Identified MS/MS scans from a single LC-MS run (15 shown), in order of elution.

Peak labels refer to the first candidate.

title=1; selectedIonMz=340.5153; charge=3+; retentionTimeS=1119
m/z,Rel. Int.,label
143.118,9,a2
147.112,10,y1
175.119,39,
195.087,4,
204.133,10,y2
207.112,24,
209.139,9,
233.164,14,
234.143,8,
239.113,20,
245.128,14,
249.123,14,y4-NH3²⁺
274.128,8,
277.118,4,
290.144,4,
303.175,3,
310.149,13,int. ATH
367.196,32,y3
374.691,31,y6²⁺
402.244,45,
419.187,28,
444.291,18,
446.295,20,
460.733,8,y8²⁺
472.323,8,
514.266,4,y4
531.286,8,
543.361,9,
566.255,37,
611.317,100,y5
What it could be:
1) VATHPFYGK, 99%
Chemical formula: C49H70N12O12; Monoisotopic mass: 1018.5236 Da; Bonds covered: 7 of 8; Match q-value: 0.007; Stretches of unproven order: A2-T3

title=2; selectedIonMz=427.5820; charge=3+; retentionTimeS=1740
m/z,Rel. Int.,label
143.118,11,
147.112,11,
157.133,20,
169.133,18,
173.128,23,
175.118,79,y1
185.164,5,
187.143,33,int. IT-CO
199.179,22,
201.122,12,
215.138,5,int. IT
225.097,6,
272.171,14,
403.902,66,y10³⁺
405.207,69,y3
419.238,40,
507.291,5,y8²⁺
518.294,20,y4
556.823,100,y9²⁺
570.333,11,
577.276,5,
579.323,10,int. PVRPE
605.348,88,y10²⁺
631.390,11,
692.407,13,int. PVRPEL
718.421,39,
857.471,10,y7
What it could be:
1) APVRPELITER, 99%
Chemical formula: C56H97N17O17; Monoisotopic mass: 1279.7248 Da; Bonds covered: 7 of 10; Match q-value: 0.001; Stretches of unproven order: P5-L7, T9-E10

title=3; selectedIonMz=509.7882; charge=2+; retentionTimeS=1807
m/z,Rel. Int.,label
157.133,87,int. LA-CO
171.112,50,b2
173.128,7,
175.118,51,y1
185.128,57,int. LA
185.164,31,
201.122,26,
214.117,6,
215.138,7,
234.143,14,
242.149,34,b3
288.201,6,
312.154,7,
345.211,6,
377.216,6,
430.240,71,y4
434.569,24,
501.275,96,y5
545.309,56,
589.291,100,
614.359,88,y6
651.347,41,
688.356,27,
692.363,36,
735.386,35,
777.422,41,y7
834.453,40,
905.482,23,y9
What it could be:
1) LGAYLAPGTR, 99%
Chemical formula: C46H75N13O13; Monoisotopic mass: 1017.5607 Da; Bonds covered: 7 of 9; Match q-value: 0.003; Stretches of unproven order: P7-T9

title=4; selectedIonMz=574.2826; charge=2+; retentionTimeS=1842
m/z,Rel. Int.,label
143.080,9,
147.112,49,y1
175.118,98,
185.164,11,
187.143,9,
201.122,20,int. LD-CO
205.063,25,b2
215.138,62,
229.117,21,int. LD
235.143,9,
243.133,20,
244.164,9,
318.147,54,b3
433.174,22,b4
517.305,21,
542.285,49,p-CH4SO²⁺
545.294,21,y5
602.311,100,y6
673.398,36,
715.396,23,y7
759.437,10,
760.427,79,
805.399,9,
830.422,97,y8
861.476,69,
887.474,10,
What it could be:
1) M[+15.9949]GLDIGPATEK, 90%
Chemical formula: C48H82N12O18S; Monoisotopic mass: 1146.5591 Da; Bonds covered: 6 of 10; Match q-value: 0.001; Stretches of unproven order: M1-G2, P7-E10

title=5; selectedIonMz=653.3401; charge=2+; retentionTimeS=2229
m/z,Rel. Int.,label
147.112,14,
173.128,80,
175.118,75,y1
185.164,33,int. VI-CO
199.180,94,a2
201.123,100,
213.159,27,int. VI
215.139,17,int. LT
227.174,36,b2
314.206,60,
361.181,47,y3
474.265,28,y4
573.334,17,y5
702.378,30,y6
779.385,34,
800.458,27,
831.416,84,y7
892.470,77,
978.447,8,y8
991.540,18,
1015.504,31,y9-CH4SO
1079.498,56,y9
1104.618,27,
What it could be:
1) LLTM[+15.9949]EEVIGER, 99%
Chemical formula: C55H96N14O20S; Monoisotopic mass: 1304.6646 Da; Bonds covered: 8 of 10; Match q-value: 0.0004; Stretches of unproven order: G9-E10

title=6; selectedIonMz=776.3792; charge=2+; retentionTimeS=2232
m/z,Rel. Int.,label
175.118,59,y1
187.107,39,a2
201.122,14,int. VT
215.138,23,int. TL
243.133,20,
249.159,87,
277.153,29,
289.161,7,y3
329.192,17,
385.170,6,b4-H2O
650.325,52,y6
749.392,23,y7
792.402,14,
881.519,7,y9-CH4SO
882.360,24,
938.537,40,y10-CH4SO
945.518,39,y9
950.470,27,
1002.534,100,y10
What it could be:
1) DVSTM[+15.9949]GPVVTLM[+15.9949]GGR, 90%
Chemical formula: C63H110N18O23S2; Monoisotopic mass: 1550.7433 Da; Bonds covered: 6 of 14; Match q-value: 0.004; Stretches of unproven order: D1-M5, P7-V8, T10-M12

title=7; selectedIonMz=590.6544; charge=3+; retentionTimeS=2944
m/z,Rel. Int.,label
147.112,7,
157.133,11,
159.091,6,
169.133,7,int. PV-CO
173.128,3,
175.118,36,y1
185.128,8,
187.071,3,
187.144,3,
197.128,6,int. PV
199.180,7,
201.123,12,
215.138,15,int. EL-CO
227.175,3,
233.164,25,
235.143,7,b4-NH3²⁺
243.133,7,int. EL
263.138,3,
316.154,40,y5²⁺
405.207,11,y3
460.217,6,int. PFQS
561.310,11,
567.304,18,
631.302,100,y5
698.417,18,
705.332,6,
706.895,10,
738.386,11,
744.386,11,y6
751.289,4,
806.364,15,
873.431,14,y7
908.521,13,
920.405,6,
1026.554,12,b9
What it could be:
1) LKPFQSPVELPETER, 90%
Chemical formula: C80H128N20O25; Monoisotopic mass: 1768.9359 Da; Bonds covered: 5 of 14; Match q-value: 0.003; Stretches of unproven order: L1-V8, P11-E12, T13-E14

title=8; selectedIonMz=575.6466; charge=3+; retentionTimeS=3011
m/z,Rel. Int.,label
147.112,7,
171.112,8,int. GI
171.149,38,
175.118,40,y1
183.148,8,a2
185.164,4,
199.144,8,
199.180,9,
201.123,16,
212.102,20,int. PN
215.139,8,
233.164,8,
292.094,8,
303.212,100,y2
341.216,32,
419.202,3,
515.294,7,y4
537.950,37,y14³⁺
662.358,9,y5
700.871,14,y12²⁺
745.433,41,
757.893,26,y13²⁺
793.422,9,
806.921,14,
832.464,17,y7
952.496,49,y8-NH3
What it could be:
1) LPNVQGFHGIFPDKR, 99%
Chemical formula: C80H121N23O20; Monoisotopic mass: 1723.9158 Da; Bonds covered: 8 of 14; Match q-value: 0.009; Stretches of unproven order: V4-H8, G9-I10, P12-D13

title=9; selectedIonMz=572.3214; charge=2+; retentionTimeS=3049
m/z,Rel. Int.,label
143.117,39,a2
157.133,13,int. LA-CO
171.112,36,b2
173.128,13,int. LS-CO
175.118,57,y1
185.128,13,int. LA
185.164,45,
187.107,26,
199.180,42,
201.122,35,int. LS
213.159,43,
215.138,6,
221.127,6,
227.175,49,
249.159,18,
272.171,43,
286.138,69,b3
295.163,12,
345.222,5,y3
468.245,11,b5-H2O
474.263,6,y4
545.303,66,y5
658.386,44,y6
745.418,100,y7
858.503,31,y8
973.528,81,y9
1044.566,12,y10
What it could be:
1) VADLSLAELGR, 99%
Chemical formula: C49H86N14O17; Monoisotopic mass: 1142.6295 Da; Bonds covered: 9 of 10; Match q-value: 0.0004; Stretches of unproven order: L9-G10

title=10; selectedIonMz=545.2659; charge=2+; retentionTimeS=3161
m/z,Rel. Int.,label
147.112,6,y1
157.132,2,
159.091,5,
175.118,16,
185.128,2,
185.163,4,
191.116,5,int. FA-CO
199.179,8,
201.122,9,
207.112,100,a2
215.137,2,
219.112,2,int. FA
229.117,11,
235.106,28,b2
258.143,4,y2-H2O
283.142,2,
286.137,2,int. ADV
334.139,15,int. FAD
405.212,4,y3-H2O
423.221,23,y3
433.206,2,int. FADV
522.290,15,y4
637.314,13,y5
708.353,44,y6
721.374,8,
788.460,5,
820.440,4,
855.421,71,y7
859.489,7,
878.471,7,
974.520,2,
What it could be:
1) AYFADVFEK, 99%
Chemical formula: C53H72N10O15; Monoisotopic mass: 1088.5179 Da; Bonds covered: 6 of 8; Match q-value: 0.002; Stretches of unproven order: A1-Y2, F7-E8

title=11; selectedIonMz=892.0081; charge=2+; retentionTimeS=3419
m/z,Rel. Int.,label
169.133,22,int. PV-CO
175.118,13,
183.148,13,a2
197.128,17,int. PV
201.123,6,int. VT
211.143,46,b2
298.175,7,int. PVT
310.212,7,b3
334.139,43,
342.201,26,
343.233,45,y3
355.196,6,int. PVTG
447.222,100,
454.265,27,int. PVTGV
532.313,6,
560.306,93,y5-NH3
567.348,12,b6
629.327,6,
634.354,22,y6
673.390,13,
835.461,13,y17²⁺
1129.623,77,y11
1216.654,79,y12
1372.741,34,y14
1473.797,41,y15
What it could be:
1) IPVTGVSPVIADGAYPVK, 90%
Chemical formula: C83H135N19O24; Monoisotopic mass: 1781.9927 Da; Bonds covered: 8 of 17; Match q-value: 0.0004; Stretches of unproven order: G5-V6, P8-D12, G13-Y15, P16-K18

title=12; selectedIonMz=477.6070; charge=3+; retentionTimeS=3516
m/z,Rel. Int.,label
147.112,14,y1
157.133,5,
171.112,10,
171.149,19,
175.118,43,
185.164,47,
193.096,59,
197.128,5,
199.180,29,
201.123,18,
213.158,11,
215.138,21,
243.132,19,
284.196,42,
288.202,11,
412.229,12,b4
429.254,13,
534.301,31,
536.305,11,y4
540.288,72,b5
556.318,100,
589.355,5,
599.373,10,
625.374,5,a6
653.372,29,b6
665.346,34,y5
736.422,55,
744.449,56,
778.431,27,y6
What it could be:
1) RTPGQLLEFLEK, 99%
Chemical formula: C65H107N17O19; Monoisotopic mass: 1429.7929 Da; Bonds covered: 6 of 11; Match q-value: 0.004; Stretches of unproven order: R1-G4, F9-E11

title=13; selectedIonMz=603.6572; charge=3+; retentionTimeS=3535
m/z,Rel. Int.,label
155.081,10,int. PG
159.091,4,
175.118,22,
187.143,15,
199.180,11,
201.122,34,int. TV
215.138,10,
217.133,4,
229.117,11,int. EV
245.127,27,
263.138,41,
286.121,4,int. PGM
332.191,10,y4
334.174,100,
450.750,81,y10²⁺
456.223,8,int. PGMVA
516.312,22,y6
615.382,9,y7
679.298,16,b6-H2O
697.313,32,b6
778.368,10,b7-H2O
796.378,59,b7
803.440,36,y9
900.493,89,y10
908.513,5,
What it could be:
1) EHTVTEVIPGMVAIAGGK, 90%
Chemical formula: C79H133N21O25S; Monoisotopic mass: 1807.9502 Da; Bonds covered: 7 of 17; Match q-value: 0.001; Stretches of unproven order: E1-E6, G10-M11, A13-I14, A15-K18

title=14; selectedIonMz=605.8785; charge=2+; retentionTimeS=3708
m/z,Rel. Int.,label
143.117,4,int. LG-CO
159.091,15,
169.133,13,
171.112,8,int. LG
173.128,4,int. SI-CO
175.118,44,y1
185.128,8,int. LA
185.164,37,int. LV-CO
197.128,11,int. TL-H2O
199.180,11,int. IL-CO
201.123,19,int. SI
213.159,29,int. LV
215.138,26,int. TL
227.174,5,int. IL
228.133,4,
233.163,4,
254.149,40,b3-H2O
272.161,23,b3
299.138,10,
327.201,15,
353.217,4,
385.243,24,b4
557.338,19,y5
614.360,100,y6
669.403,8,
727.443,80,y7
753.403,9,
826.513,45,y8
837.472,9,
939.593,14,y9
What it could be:
1) ASILVLGPTLAR, 98%
Chemical formula: C55H99N15O15; Monoisotopic mass: 1209.7445 Da; Bonds covered: 6 of 11; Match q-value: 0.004; Stretches of unproven order: A1-I3, P8-A11

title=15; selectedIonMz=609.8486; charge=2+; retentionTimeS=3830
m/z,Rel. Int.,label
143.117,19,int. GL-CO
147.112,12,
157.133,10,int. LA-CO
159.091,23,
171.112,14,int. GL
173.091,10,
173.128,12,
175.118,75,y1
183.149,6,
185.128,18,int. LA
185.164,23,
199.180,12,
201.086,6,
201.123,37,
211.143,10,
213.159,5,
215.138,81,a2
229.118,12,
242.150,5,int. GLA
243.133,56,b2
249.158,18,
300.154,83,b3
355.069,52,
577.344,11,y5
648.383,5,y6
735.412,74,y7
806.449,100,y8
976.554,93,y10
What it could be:
1) LEGLASALAFAR, 99%
Chemical formula: C55H91N15O16; Monoisotopic mass: 1217.6768 Da; Bonds covered: 7 of 11; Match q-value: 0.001; Stretches of unproven order: L1-E2, L8-A11

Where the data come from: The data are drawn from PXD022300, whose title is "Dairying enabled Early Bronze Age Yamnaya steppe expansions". Conditions of this sample: organism: Homo sapiens; material: dental calculus (ancient). Proteolytic enzyme: trypsin. Data acquired on Q Exactive HF.